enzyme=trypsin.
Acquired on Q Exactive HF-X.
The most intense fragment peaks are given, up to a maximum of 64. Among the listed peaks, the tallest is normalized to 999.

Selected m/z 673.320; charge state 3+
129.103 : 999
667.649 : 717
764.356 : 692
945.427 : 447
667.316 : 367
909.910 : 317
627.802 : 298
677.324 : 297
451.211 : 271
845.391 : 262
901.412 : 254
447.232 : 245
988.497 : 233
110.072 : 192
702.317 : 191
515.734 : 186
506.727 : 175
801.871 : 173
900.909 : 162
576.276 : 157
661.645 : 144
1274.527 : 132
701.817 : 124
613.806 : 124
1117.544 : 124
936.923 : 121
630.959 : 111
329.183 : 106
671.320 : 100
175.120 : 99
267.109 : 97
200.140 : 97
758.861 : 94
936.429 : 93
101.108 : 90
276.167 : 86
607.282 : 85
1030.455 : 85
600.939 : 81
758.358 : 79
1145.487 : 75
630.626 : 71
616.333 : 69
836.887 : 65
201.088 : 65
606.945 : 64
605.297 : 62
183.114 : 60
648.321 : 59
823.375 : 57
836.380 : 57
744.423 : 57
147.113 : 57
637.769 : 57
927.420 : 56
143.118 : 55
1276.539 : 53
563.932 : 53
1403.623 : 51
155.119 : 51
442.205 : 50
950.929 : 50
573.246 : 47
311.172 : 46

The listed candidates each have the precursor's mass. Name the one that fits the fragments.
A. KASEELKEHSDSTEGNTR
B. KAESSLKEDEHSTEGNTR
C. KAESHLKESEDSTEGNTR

Result: B, KAESSLKEDEHSTEGNTR. Matched b and y ions: 12 for A, 28 for B and 14 for C.

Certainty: very strong
Fragment annotation: a1 101.108 | immonium H 110.072 | y1 175.120 | b2-NH3 183.114 | b2 200.140 | int(AE) 201.088 | int(EH) 267.109 | y2 276.167 | b3-H2O 311.172 | b3 329.183 | y8-H2O 2+ 442.205 | y4 447.232 | y8 2+ 451.211 | y9-H2O 2+ 506.727 | y9 2+ 515.734 | y15 3+ 563.932 | y10 2+ 573.246 | y5 576.276 | y16 3+ 606.945 | y16 3+ 13C 607.282 | b6 616.333 | b11 2+ 627.802 | y17 3+ 630.626 | y17 3+ 13C 630.959 | y11 2+ 637.769 | prec-H2O 3+ 667.316 | prec-NH3 3+ 667.649 | b12 2+ 671.320 | y6 677.324 | y12 2+ 701.817 | y12 2+ 13C 702.317 | b7 744.423 | y13 2+ 758.358 | y13 2+ 13C 758.861 | y7 764.356 | y14 2+ 801.871 | y15-H2O 2+ 836.380 | y15-H2O 2+ 13C 836.887 | y15 2+ 845.391 | y16-H2O 2+ 900.909 | y8 901.412 | y16 2+ 909.910 | y17-H2O 2+ 936.429 | y17-NH3 2+ 936.923 | y17 2+ 945.427 | b9 988.497 | y9 1030.455 | b10 1117.544 | y10 1145.487 | y11 1274.527